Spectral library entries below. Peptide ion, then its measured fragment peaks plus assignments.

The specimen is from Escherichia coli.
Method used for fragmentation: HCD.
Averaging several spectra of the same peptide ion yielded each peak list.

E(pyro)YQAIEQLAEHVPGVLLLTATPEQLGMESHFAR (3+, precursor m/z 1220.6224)
2268.177 <0.04>  2260.197 <0.05>  2052.037 <0.06>  1986.070 <0.05>(b18)  1872.992 <0.08>(b17)  1841.896 <0.06>
1840.903 <0.04>  1787.882 <0.08>(y16)  1759.911 <0.12>(b16)  1727.814 <0.09>  1674.796 <0.22>(y15)  1646.823 <0.20>(b15)
1641.793 <0.06>  1640.783 <0.05>  1573.749 <0.18>(y14)  1547.753 <0.08>(b14)  1537.788 <0.04>  1502.711 <0.28>(y13)
1497.758 <0.08>  1493.710 <0.06>  1458.685 <0.04>  1401.661 <1.00>(y12)  1393.677 <0.64>(b12)  1392.665 <0.05>
1384.639 <0.04>(y12-NH3)  1321.631 <0.04>  1304.608 <0.05>(y11)  1294.611 <0.14>(b11)  1214.954 <0.04>(parent-NH3+++)  1175.568 <0.08>(y10)
1134.101 <0.04>(y21++)  1047.506 <0.10>(y9)  1028.505 <0.04>(b9)  978.488 <0.05>  977.485 <0.04>  957.469 <0.13>(b8)
934.420 <0.23>(y8)  926.496 <0.05>  880.456 <0.07>(b16++)  877.399 <0.04>(y7)  823.914 <0.13>(b15++)  809.916 <0.04>
807.402 <0.05>  791.405 <0.04>  774.379 <0.06>(b14++)  751.856 <0.07>(y13++)  746.361 <0.06>(y6)  716.325 <0.08>(b6)
701.334 <0.22>(y12++)  697.342 <0.04>(b12++)  676.440 <0.04>  647.807 <0.05>(b11++)  617.316 <0.09>(y5)  587.283 <0.23>(b5)
480.319 <0.06>(internal-PGVLL)  474.199 <0.40>(b4)  458.237 <0.12>  423.297 <0.04>  403.162 <0.26>(b3)  393.225 <0.04>(y3)
367.234 <0.10>(internal-PGVL)  355.162 <0.07>(internal-PEQ)  344.183 <0.04>  310.213 <0.04>
Match confidence: confident, 99%

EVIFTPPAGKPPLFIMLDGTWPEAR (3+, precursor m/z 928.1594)
1742.904 <0.59>(y15)  1645.848 <0.07>(y14)  1377.767 <0.11>  1288.647 <0.09>(y11)  1278.679 <0.10>  1221.156 <0.25>(y22++)
1175.558 <0.20>(y10)  1147.610 <0.10>(y21++)  1122.584 <0.07>  1097.087 <1.00>(y20++)  1088.086 <0.08>(y20-H2O++)  1058.030 <0.08>
1057.548 <0.09>  1056.546 <0.07>  1049.047 <0.11>(y19++ M+1)  1048.559 <0.11>(y19++)  1044.517 <0.22>(y9)  1039.584 <0.10>
1024.523 <0.09>  932.445 <0.17>(y8 M+1)  931.430 <0.27>(y8)  905.528 <0.07>  871.956 <0.23>(y15++)  816.404 <0.48>(y7)
713.923 <0.26>  658.335 <0.13>(y5)  590.322 <0.12>(b5)  572.313 <0.10>(b5-H2O)  489.276 <0.11>(b4)  477.240 <0.08>
472.253 <0.22>(y4)  461.282 <0.06>(a4)  452.272 <0.12>  378.169 <0.05>  362.211 <0.09>(internal-IFT)  342.203 <0.25>(b3)
330.169 <0.06>  324.193 <0.11>(b3-H2O)  323.175 <0.06>(internal-PPAG)  266.153 <0.06>(internal-PPA)  262.121 <0.06>  249.125 <0.13>(internal-FT)
246.158 <0.14>(y2)  244.131 <0.15>  243.136 <0.06>  233.166 <0.10>  231.117 <0.05>(internal-FT-H2O)  229.156 <0.20>
229.120 <0.43>(b2)  227.104 <0.07>(internal-PE)  226.120 <0.08>(internal-PAG)  217.137 <0.10>  215.140 <0.10>  213.161 <0.04>(internal-VI)
211.145 <0.09>(internal-PL)  211.109 <0.06>(b2-H2O)  201.124 <0.25>(a2)  199.182 <0.13>  199.109 <0.05>(internal-TP)
Match confidence: confident, 99%

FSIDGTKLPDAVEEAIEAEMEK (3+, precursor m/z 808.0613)
1560.714 <0.25>(y14)  1385.816 <0.12>  1356.718 <0.12>  1268.537 <0.14>  1244.651 <0.23>(b12)  1227.666 <0.14>
1178.520 <0.57>(y10)  1156.727 <0.11>  1151.454 <0.14>  1145.586 <0.47>(b11)  1127.570 <0.11>(b11-H2O)  1049.484 <0.53>(y9)
1043.616 <0.25>  1039.507 <0.13>  1032.484 <0.11>  1027.539 <0.21>  1027.051 <0.14>  1026.510 <0.11>
991.527 <0.15>  975.511 <0.12>  972.580 <0.20>  955.565 <0.15>  920.441 <0.74>(y8)  862.466 <0.39>(b8)
849.402 <0.82>(y7)  845.480 <0.18>  844.516 <0.25>  798.399 <0.15>  791.469 <0.28>  786.492 <0.15>
773.479 <0.22>  749.387 <0.12>(b7)  736.318 <1.00>(y6)  718.307 <0.20>(y6-H2O)  673.408 <0.12>  660.397 <0.19>
628.370 <0.12>  607.276 <0.69>(y5)  560.316 <0.12>  547.312 <0.20>  536.239 <0.28>(y4)  527.245 <0.11>
425.203 <0.12>(y7++)  407.197 <0.42>(y3)  397.210 <0.12>(internal-LPDA)  383.194 <0.15>(internal-PDAV)  330.181 <0.16>(b3-H2O)  317.219 <0.13>
312.119 <0.17>  301.115 <0.26>  284.124 <0.29>(internal-PDA)  276.156 <0.18>(y2)  259.092 <0.18>(internal-EE)  258.145 <0.17>(y2-H2O)
243.134 <0.14>(internal-IE)  241.082 <0.12>(internal-EE-H2O)  235.108 <0.37>(b2)  232.075 <0.21>  215.139 <0.13>(internal-IE-CO)  213.087 <0.22>(internal-PD)
207.113 <0.36>(a2)  201.124 <0.30>(internal-SI)  175.119 <0.14>  173.129 <0.12>(internal-SI-CO)
Match confidence: confident, 99%

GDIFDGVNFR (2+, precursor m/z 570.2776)
1025.542 <0.09>  878.474 <0.42>  860.466 <0.02>  854.417 <0.11>(y7)  829.476 <0.02>  767.456 <0.03>
742.898 <0.02>  731.406 <0.15>  714.425 <0.02>  713.397 <0.02>  707.347 <0.13>(y6)  654.369 <0.03>
638.315 <0.01>  615.358 <0.04>  602.364 <0.15>  592.321 <0.14>(y5)  501.314 <0.03>  498.260 <0.01>
471.259 <0.02>  436.230 <0.02>(y3)  427.213 <0.02>  422.243 <0.01>  387.271 <0.01>  308.125 <0.03>
295.144 <0.03>  286.140 <0.04>(b3)  277.118 <0.04>  274.188 <0.02>  267.149 <0.05>  261.160 <0.15>(internal-IF)
258.143 <0.02>(a3)  249.123 <0.04>  245.131 <0.02>  244.130 <0.02>  233.165 <0.41>(internal-IF-CO)  230.114 <0.02>
229.155 <0.09>  229.118 <0.02>(internal-DI)  226.119 <0.02>  217.136 <0.02>  215.139 <0.03>  212.103 <0.05>
211.144 <0.02>  203.103 <0.16>  201.124 <0.06>(internal-DI-CO)  199.180 <0.02>  197.128 <0.02>  183.149 <0.02>
175.119 <0.10>(y1)  173.128 <0.02>  173.056 <0.01>(b2)  169.134 <0.01>  147.113 <0.02>  136.076 <0.02>
129.102 <0.03>  120.081 <0.47>(immonium F)  116.071 <0.03>  110.072 <0.02>  102.056 <0.02>  101.071 <0.02>
97.604 <0.02>  86.097 <1.00>(immonium L/I)  84.081 <0.02>  84.045 <0.02>
Match confidence: confident, 99%

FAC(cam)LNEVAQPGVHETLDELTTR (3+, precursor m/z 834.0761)
1666.820 <0.06>  1467.745 <0.58>(y13)  1370.688 <0.07>(y12)  1214.601 <0.40>(y10)  1077.541 <0.25>(y9)  1068.545 <0.14>
1062.040 <0.07>  1035.523 <0.12>  1005.001 <0.12>(y18++)  955.499 <0.08>  948.497 <0.29>(y8)  934.474 <0.09>
883.459 <0.11>(y16++)  847.451 <0.13>(y7)  816.413 <0.07>  815.465 <0.10>  789.895 <0.28>(y14-NH3++)  789.401 <0.13>(y14-H2O++)
771.380 <0.08>  753.370 <0.09>  734.375 <1.00>(y6)  725.373 <0.10>(y13-H2O++)  684.348 <0.07>  619.343 <0.26>(y5)
607.805 <0.20>(y10++)  517.207 <0.08>(internal-C(cam)LNE)  490.299 <0.08>(y4)  414.199 <0.10>(internal-NEVA)  401.219 <0.06>  391.207 <0.06>(internal-PGVH)
388.165 <0.08>(internal-C(cam)LN)  379.143 <0.49>(b3)  376.117 <0.11>  362.171 <0.19>  357.177 <0.08>(internal-LNE)  343.161 <0.19>(internal-NEV)
341.146 <0.09>  317.218 <0.07>  299.171 <0.07>(internal-VAQ)  288.134 <0.21>  274.122 <0.11>(internal-C(cam)L)  254.150 <0.10>(internal-PGV)
251.150 <0.08>  247.075 <0.07>  246.127 <0.30>(internal-C(cam)L-CO)  244.093 <0.21>(internal-NE)  242.150 <0.07>  232.075 <0.10>(internal-AC(cam))
228.134 <0.06>(internal-LN)  219.113 <0.18>(b2)  215.103 <0.13>  204.134 <0.07>  201.123 <0.07>  200.103 <0.10>(internal-AQ)
197.128 <0.08>  191.118 <0.24>(a2)  175.119 <0.17>(y1)  147.113 <0.09>  136.076 <0.23>  133.043 <0.63>(immonium C(cam))
129.102 <0.22>  120.081 <0.59>(immonium F)  110.072 <0.27>(immonium H)  101.072 <0.10>(immonium Q)
Match confidence: confident, 99%